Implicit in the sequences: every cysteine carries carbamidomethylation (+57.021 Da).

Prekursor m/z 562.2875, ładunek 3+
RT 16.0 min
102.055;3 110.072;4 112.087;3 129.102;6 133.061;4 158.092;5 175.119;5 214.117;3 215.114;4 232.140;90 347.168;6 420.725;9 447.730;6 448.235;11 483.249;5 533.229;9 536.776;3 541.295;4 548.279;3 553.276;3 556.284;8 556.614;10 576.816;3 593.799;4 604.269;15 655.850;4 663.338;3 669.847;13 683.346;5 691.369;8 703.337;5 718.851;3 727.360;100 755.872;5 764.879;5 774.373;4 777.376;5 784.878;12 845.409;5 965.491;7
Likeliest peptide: VNERNARAAVAGEDGR, probability 99%
Modifications: none
Elemental formula: C66H113N27O25
Monoisotopic mass: 1683.8401 Da
Backbone bonds with an ion: 12 of 15
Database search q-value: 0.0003
Protein: Heterogeneous nuclear ribonucleoproteins C1/C2 (HNRNPC, P07910)
Position in protein: 58-73
Organism: Homo sapiens
Specificity: one end was not made by the enzyme
Residues the ladder does not order: V1-N2, A6-R7, G12-E13
Peak labels: 175.119 -> y(1), 232.140 -> y(2), 347.168 -> y(3), 533.229 -> y(5), 604.269 -> y(6), 703.337 -> y(7), 774.373 -> y(8), 845.409 -> y(9), 536.776 -> y(11)²⁺, 593.799 -> y(12)²⁺, 448.235 -> y(13)³⁺, 214.117 -> b(2), 420.725 -> b(7)²⁺, 541.295 -> b(10)²⁺, 576.816 -> b(11)²⁺, 669.847 -> b(13)²⁺, 727.360 -> b(14)²⁺, 755.872 -> b(15)²⁺, 158.092 -> y(1)-NH3, 215.114 -> y(2)-NH3, 663.338 -> y(13)-NH3²⁺, 784.878 -> y(15)-NH3²⁺, 447.730 -> b(8)-NH3²⁺, 965.491 -> b(9)-NH3, 483.249 -> b(9)-NH3²⁺, 718.851 -> b(14)-NH3²⁺, 556.284 -> precursor-H2O³⁺, 556.614 -> precursor-NH3³⁺, 102.055 -> imm E, 112.087 -> imm R-NH3

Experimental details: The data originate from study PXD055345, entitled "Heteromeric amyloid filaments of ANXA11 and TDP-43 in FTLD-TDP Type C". The biological source of the sample is Homo sapiens. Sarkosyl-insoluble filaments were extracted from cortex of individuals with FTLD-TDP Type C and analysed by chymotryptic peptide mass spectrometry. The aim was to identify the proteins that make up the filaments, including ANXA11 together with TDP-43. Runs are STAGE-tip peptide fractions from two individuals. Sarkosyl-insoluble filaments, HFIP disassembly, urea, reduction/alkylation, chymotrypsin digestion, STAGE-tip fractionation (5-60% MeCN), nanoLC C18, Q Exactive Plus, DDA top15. The sample: material: prefrontal cortex, sarkosyl-insoluble filament extract; clinical group: FTLD-TDP type C; extract: sarkosyl-insoluble, chymotrypsin digest; fraction: 1. Protease for the digest: chymotrypsin. Instrument = Q Exactive Plus; fragmentation = HCD.